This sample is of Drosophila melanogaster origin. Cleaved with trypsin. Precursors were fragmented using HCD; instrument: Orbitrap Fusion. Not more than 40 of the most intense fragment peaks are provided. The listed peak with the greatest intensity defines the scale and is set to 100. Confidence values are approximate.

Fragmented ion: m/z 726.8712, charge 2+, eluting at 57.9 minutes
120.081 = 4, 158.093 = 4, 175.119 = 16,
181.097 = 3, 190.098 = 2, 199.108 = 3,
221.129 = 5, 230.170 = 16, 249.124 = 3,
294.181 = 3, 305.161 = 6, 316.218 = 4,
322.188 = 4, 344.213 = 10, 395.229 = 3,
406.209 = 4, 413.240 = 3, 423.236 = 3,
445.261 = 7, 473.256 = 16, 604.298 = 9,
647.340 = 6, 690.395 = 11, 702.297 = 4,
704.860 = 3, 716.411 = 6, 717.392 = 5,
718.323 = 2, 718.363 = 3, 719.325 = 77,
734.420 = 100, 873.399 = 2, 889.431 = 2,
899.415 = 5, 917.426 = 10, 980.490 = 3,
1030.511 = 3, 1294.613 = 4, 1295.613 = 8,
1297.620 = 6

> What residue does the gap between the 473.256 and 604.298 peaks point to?
The gap is 131.042, which matches methionine (M), residue mass 131.040.

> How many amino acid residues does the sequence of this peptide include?
Number of residues: 10.

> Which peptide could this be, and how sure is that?
(tmt)-NEMDPTLTFR, 0.99

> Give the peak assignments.
175.119 -> y1, 322.188 -> y2, 423.236 -> y3, 734.420 -> y6, 980.490 -> y8, 344.213 -> b1, 473.256 -> b2, 604.298 -> b3, 719.325 -> b4, 917.426 -> b6, 1030.511 -> b7, 158.093 -> y1-NH3, 305.161 -> y2-NH3, 406.209 -> y3-NH3, 716.411 -> y6-H2O, 717.392 -> y6-NH3, 702.297 -> b4-NH3, 899.415 -> b6-H2O, 316.218 -> a1, 445.261 -> a2, 889.431 -> a6, 718.363 -> parent-NH3 2+, 181.097 -> int. PT-H2O, 199.108 -> int. PT, 221.129 -> int. TF-CO, 249.124 -> int. TF, 413.240 -> int. PTLT, 120.081 -> imm F, 230.170 -> intact tag

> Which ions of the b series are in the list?
b1, b2, b3, b4, b6 and b7.